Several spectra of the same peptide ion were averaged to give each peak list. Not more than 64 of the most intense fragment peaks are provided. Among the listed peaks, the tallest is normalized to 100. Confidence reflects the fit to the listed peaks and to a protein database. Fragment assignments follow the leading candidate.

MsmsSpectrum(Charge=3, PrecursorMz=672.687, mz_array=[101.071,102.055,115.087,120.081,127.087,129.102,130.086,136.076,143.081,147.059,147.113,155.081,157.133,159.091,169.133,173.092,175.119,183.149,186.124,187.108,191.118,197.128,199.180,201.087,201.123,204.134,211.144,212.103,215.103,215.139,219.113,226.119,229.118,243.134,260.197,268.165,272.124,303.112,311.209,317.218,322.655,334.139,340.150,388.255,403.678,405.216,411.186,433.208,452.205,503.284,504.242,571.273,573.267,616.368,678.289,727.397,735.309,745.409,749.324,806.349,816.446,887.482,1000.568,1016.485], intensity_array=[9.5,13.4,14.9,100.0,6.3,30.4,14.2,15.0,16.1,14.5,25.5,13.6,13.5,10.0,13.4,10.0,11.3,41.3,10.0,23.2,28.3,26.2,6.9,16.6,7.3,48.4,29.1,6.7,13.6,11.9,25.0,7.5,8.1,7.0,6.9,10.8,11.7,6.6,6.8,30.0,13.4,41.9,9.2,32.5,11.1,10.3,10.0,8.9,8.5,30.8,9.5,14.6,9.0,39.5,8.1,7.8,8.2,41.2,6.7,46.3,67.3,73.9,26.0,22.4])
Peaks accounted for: imm(F) at 120.081, y9 at 887.482, y8 at 816.446, y2 at 204.134, b8 at 806.349, b3 at 334.139, internal PL-CO at 183.149, y7 at 745.409, y6 at 616.368, y4 at 388.255, y5 at 503.284, y1-H2O at 129.102, y3 at 317.218, internal PL at 211.144, a2 at 191.118, y10 at 1000.568, y1 at 147.113, b2 at 219.113, y2-NH3 at 187.108, b10 at 1016.485, internal AE at 201.087, internal AA at 143.081, internal AA-CO at 115.087, y1-NH3 at 130.086, internal DV at 215.103, internal GP at 155.081, imm(E) at 102.055, internal EL-CO at 215.139, internal AAE at 272.124, internal GPL at 268.165, a4 at 405.216, y2-H2O at 186.124, internal AE-CO at 173.092, b5 at 504.242, b4 at 433.208, internal LD at 229.118, b6 at 678.289, y7-H2O at 727.397, internal AGP at 226.119, internal LD-CO at 201.123, internal EL at 243.134, b7 at 749.324, internal C(pam)AG at 303.112, internal GP-CO at 127.087
Top hit: FADVAC(pam)AGPLLAAELDALGK 99%
Modifications: propionamide on C6; Monoisotopic mass: 2015.0398 Da; Matched intensity: 82%; Backbone bonds with an ion: 17 of 19; Protein: Phosphoglycerate kinase (pgk, P0A799); Residues the ladder does not order: F1-A2, P9-L10

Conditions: Source species: Escherichia coli. MS2 fragmentation method: HCD.